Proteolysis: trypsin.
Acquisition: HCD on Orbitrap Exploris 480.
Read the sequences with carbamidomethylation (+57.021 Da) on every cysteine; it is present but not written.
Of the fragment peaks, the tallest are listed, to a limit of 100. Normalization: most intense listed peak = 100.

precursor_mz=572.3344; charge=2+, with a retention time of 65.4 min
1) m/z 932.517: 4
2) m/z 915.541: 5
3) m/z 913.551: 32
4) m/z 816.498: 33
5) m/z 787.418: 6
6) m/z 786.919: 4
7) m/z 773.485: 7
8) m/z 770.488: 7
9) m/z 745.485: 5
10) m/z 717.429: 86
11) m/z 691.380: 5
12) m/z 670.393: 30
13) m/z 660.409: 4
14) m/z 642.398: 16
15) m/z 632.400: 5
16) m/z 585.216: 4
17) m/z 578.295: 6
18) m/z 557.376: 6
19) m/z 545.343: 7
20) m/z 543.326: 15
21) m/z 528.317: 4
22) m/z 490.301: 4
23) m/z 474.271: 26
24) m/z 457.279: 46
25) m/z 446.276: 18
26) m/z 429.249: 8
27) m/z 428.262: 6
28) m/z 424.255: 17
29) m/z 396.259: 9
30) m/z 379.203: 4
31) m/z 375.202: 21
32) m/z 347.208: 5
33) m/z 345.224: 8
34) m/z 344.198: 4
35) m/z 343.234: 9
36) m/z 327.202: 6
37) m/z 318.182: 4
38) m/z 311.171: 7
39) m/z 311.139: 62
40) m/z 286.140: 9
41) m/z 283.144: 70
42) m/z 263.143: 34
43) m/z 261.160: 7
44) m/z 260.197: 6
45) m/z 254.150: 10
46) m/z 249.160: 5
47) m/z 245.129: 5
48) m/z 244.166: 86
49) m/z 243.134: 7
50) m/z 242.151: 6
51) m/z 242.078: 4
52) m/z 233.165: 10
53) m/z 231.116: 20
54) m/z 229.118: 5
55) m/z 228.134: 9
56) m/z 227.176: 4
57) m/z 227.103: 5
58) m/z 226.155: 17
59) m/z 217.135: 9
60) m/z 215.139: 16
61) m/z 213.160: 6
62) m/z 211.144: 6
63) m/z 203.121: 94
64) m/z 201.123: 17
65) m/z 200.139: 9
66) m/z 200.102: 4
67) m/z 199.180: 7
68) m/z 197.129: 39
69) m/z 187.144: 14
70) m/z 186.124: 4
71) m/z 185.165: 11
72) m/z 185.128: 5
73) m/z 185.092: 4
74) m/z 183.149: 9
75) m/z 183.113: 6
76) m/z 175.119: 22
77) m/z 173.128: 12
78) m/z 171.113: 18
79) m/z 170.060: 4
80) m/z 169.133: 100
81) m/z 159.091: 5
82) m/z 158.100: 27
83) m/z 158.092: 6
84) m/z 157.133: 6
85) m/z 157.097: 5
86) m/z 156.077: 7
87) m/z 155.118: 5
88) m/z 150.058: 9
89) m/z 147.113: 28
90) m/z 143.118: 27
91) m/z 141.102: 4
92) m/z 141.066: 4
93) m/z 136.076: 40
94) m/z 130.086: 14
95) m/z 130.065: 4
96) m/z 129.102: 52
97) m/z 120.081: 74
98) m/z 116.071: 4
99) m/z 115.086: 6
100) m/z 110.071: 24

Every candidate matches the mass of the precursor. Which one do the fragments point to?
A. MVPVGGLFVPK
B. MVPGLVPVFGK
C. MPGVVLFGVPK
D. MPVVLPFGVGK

A.

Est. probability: 0.99
Matched peaks: 147.113 y_1 | 244.166 y_2 | 343.234 y_3 | 490.301 y_4 | 660.409 y_6 | 717.429 y_7 | 816.498 y_8 | 913.551 y_9 | 457.279 y_9^2 | 231.116 b_2 | 129.102 y_1-18 | 130.086 y_1-17 | 226.155 y_2-18 | 203.121 a_2 | 228.134 int GGL | 254.150 int PVG | 311.171 int PVGG | 318.182 int GLF | 327.202 int VGGL | 344.198 int FVP | 375.202 int GGLF | 424.255 int PVGGL | 120.081 immonium F